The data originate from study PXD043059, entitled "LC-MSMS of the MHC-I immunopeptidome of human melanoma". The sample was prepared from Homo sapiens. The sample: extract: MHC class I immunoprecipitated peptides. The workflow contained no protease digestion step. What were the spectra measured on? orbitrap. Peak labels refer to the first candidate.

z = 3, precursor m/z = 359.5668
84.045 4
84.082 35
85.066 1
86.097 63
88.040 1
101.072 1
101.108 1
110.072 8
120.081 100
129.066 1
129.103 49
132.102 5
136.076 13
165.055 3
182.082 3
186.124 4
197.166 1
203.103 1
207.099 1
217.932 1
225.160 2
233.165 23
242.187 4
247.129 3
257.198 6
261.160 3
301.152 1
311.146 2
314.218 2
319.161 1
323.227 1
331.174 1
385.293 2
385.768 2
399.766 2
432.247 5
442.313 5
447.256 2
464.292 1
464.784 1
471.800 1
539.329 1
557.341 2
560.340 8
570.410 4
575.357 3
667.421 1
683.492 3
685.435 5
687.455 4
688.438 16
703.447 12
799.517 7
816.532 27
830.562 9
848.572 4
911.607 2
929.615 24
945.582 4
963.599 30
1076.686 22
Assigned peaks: 132.102 y1, 247.129 y2, 432.247 y4, 560.340 y5, 688.438 y6, 816.532 y7, 929.615 y8, 261.160 b2, 323.227 b5²⁺, 830.562 b7, 945.582 b8, 399.766 y7-H2O²⁺, 911.607 y8-H2O, 186.124 b3-H2O²⁺, 314.218 b5-H2O²⁺, 685.435 b6-NH3, 464.292 b8-H2O²⁺, 464.784 b8-NH3²⁺, 233.165 a2, 1076.686 precursor, 242.187 internal LK, 257.198 internal KK, 301.152 internal GKD, 385.293 internal KKK, 442.313 internal KKKG, 84.082 immonium K-NH3, 86.097 immonium L/I, 88.040 immonium D, 101.108 immonium K, 120.081 immonium F
Candidates:
* FLKKKGKDL | near certain, 99%
Molecular formula: C51H89N13O12
Error: +3.0 ppm
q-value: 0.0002
Protein match: Son of sevenless homolog 2 (SOS2, Q07890)
Organism: Homo sapiens
Precursor neutral mass: 1075.679 Da
Order taken from the database: G6-K7